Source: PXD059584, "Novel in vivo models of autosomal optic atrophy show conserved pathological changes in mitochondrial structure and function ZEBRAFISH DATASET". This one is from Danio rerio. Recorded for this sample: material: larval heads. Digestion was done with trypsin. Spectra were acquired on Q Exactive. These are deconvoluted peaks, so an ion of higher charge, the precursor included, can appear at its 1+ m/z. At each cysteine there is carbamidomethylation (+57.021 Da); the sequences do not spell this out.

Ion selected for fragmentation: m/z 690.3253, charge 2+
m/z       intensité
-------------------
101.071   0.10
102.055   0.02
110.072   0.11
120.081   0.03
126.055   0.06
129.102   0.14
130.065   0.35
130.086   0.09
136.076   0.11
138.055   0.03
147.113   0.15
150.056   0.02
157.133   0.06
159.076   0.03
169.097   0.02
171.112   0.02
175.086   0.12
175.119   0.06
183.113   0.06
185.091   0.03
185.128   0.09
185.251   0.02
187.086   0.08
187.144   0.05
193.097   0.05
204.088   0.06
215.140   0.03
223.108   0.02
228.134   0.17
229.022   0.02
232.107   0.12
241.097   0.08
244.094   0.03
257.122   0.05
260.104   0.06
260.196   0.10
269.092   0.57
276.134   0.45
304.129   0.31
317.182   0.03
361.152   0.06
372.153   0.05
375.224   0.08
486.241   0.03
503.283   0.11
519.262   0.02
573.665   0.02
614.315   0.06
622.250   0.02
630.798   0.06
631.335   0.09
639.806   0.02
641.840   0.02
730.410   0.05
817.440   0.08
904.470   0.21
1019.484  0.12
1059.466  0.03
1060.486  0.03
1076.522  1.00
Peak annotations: 101.07 Q immonium | 129.10 y1-H2O | 130.09 y1-NH3 | 147.11 y1 | 228.13 int. VQ | 232.11 int. W(+15.99)G-CO | 244.09 int. QD | 257.12 int. QQ | 260.10 int. W(+15.99)G | 260.20 y2 | 276.13 a2 | 304.13 b2 | 361.15 b3 | 372.15 int. QQD | 375.22 y3 | 503.28 y4 | 614.32 y5-NH3 | 630.80 y11-H2O++ | 631.34 y5 | 639.81 y11++ | 730.41 y6 | 817.44 y7 | 904.47 y8 | 1076.52 y10
Possible identities:
#1 TW(+15.99)GDSSVQQDIK [90%]
Elemental formula: C58H90N16O23; Monoisotopic mass: 1378.6365 Da; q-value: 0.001; From protein: Endoplasmic reticulum chaperone BIP (hspa5, Q7SZD3); Position in protein: 100-111; Species: Danio rerio; Order taken from the database: none